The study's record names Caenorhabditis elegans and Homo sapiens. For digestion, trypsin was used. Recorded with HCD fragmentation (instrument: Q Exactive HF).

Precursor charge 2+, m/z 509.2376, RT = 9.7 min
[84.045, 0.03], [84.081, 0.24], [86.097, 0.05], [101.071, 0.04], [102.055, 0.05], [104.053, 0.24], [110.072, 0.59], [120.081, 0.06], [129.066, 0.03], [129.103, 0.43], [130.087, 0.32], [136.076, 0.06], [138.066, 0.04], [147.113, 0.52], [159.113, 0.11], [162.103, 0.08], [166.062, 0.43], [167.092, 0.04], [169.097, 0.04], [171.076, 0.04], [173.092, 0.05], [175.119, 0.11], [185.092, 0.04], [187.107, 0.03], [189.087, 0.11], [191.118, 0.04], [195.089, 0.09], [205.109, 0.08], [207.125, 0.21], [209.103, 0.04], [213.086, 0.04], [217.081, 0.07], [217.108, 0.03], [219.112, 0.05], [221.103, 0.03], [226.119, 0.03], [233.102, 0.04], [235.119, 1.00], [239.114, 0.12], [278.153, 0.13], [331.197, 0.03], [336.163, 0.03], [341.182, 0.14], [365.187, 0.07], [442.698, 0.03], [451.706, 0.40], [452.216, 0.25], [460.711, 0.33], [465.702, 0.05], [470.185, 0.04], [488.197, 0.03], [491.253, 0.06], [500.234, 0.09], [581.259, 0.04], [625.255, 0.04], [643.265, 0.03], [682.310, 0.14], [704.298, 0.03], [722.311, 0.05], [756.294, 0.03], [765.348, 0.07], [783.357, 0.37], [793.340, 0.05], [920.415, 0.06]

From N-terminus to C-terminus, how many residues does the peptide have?
Residues: 9.

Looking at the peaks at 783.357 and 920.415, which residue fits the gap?
Gap: 137.058 | Match: histidine (H) | Residue mass: 137.059

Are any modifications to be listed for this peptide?
None.

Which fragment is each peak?
147.113 y1, 278.153 y2, 365.187 y3, 452.216 y4, 581.259 y5, 682.310 y6, 783.357 y7, 920.415 y8, 460.711 y8^2, 235.119 b2, 336.163 b3, 219.112 b4^2, 129.103 y1-H2O, 130.087 y1-NH3, 765.348 y7-H2O, 451.706 y8-H2O^2, 217.108 b2-H2O, 722.311 b7-H2O, 207.125 a2, 500.234 p-H2O^2, 189.087 int ES-CO, 217.081 int ES, 221.103 int HT-H2O, 239.114 int HT, 84.045 Imm-E-H2O, 84.081 Imm-K-NH3, 102.055 Imm-E, 104.053 Imm-M, 110.072 Imm-H

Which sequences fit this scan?
PHTTESSMK - secure, 99%

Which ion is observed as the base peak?
m/z 235.119 is identified as b2, representing the first 2 residues (PH), charge 1+.

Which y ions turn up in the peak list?
y1, y2, y3, y4, y5, y6, y7 and y8.

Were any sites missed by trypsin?
None were missed.

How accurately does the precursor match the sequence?
Calculation gives m/z 509.2371, hence an error of +0.9 ppm.